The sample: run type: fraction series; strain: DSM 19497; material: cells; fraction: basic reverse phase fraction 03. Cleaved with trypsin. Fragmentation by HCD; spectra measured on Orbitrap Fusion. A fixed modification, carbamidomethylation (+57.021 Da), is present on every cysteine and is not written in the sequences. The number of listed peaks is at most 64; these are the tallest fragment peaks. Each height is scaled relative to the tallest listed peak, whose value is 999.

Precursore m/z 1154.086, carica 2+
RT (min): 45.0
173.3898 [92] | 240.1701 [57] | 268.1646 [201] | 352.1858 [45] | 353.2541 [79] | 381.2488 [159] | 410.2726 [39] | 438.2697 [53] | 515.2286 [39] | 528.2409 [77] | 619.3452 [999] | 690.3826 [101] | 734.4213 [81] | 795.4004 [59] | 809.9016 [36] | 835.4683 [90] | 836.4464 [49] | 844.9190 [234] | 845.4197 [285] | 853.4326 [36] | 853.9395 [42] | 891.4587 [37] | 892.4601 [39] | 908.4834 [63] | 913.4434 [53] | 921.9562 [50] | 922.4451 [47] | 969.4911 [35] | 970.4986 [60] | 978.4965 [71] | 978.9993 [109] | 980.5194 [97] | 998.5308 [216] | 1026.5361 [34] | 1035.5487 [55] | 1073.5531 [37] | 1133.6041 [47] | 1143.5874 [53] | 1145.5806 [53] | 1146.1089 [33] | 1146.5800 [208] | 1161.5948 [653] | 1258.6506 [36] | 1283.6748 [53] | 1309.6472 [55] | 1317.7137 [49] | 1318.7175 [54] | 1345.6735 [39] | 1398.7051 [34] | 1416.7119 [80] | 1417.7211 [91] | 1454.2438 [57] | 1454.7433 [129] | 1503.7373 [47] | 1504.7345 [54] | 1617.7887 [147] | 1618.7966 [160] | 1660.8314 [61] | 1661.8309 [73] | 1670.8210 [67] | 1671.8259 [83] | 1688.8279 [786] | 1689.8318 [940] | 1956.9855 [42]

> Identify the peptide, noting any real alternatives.
1) ALLADIHTYYPSASNAPGLLGY [0.99]

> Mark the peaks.
268.1646 (int PGL) | 352.1858 (y3) | 381.2488 (int PGLL) | 438.2697 (int PGLLG) | 528.2409 (int PSASNA) | 619.3452 (y6) | 690.3826 (y7) | 734.4213 (b7) | 835.4683 (b8) | 844.9190 (b16^2) | 845.4197 (b16^2 isotope) | 891.4587 (y9) | 892.4601 (y9 isotope) | 913.4434 (b18-NH3^2) | 921.9562 (b18^2) | 969.4911 (b19-H2O^2) | 978.4965 (b19^2) | 978.9993 (b19^2 isotope) | 980.5194 (b9-H2O) | 998.5308 (b9) | 1133.6041 (a10) | 1143.5874 (b10-H2O) | 1145.5806 (prec-NH3^2) | 1146.5800 (y12) | 1161.5948 (b10) | 1258.6506 (b11) | 1309.6472 (y13) | 1345.6735 (b12) | 1398.7051 (b13-H2O) | 1416.7119 (b13) | 1417.7211 (b13 isotope) | 1503.7373 (b14) | 1504.7345 (b14 isotope) | 1617.7887 (b15) | 1618.7966 (b15 isotope) | 1660.8314 (a16) | 1661.8309 (a16 isotope) | 1670.8210 (b16-H2O) | 1671.8259 (b16-H2O isotope) | 1688.8279 (b16) | 1689.8318 (b16 isotope)

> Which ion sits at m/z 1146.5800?
The signal at m/z 1146.5800 is annotated y12: the last 12 residues (PSASNAPGLLGY), charge 1+.